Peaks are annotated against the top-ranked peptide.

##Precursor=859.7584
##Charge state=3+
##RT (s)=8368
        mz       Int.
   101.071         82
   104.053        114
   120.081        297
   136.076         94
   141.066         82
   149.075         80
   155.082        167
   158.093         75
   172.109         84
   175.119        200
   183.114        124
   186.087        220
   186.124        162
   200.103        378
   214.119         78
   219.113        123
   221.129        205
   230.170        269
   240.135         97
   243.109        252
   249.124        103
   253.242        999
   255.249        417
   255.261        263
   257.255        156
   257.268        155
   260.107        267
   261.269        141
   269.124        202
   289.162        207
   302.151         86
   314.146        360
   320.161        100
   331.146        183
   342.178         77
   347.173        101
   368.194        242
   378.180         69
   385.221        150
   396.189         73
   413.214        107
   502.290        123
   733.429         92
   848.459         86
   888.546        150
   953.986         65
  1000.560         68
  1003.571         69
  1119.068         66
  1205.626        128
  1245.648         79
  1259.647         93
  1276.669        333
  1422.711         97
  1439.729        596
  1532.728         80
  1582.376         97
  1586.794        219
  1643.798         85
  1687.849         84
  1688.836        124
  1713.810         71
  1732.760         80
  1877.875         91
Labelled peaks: 175.119 y_1, 289.162 y_2, 888.546 y_5, 1003.571 y_6, 502.290 y_6^2+, 1205.626 y_8, 1276.669 y_9, 1439.729 y_10, 1586.794 y_11, 1687.849 y_12, 200.103 b_3, 314.146 b_4, 413.214 b_5, 158.093 y_1-NH3, 1259.647 y_9-NH3, 1422.711 y_10-NH3, 396.189 b_5-NH3, 101.071 a_2, 172.109 a_3, 385.221 a_5, 243.109 int GAN, 302.151 int AFT-H2O, 320.161 int AFT, 331.146 int MQA, 342.178 int GANV, 347.173 int QAF, 104.053 immonium M, 120.081 immonium F, 136.076 immonium Y, 230.170 whole tag
Top candidate: AGANVMQAFTFYASDDK[+229.1629]LENR, probability 99%
Calculated monoisotopic mass: 2576.2532 Da; Error: +0.1 ppm; Explained intensity: 49%; Bond coverage: 12 of 20; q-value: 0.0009; Precursor neutral mass: 2576.253 Da

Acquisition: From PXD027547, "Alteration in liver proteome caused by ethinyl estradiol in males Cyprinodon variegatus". Species sampled: Cyprinodon variegatus. For digestion, trypsin was used. The mass spectrometer used for acquisition was LTQ Orbitrap Elite.